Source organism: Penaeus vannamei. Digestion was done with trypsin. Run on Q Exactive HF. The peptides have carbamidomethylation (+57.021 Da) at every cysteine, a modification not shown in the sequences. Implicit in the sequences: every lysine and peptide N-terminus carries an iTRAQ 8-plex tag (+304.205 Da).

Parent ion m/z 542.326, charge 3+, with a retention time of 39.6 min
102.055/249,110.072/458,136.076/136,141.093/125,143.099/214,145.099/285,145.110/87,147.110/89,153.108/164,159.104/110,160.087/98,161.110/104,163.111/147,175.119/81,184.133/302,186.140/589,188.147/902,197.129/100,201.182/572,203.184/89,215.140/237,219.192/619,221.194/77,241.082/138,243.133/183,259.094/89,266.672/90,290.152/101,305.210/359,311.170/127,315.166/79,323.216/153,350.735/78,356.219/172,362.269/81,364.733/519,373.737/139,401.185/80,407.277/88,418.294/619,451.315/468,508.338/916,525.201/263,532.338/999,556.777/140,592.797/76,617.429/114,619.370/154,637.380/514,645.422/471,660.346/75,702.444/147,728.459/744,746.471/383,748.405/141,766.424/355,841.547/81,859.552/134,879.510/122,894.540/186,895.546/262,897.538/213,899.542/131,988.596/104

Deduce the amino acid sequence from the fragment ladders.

For the precursor at m/z 542.326 in charge state 3+, the neutral mass is 1623.956 Da.

Reading from the C-terminal end, the y series starts at water plus a proton (19.018):
y1 451.315: +432.297 = K(+304.21)
y2 508.338: +57.023 = G
y3 637.380: +129.042 = E
y4 766.424: +129.044 = E
y5 879.510: +113.086 = L/I
Taking the last y ion from MH+ leaves 745.45 = a stretch of undetermined residues

b series from the N-terminal end, starting value H+ (1.007):
b1 418.294: +417.287 = L/I with the terminal +304.21
b2 532.338: +114.044 = N
b3 645.422: +113.084 = L/I
b4 746.471: +101.049 = T
b5 859.552: +113.081 = L/I
b6 988.596: +129.044 = E
Between the last b ion and the whole peptide (MH+ - H2O): 618.36 = a stretch of undetermined residues

The peptide comes out as LNLTLEEGK, calculated mass 1623.966 Da. These steps cannot tell L from I.

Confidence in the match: 99%
Interpreted peaks: [(451.32, "y1"), (508.34, "y2"), (637.38, "y3"), (766.42, "y4"), (879.51, "y5"), (418.29, "b1"), (532.34, "b2"), (645.42, "b3"), (746.47, "b4"), (859.55, "b5"), (988.60, "b6"), (619.37, "y3-H2O"), (748.41, "y4-H2O"), (728.46, "b4-H2O"), (841.55, "b5-H2O"), (617.43, "a3"), (102.06, "immonium E"), (305.21, "tag ion")]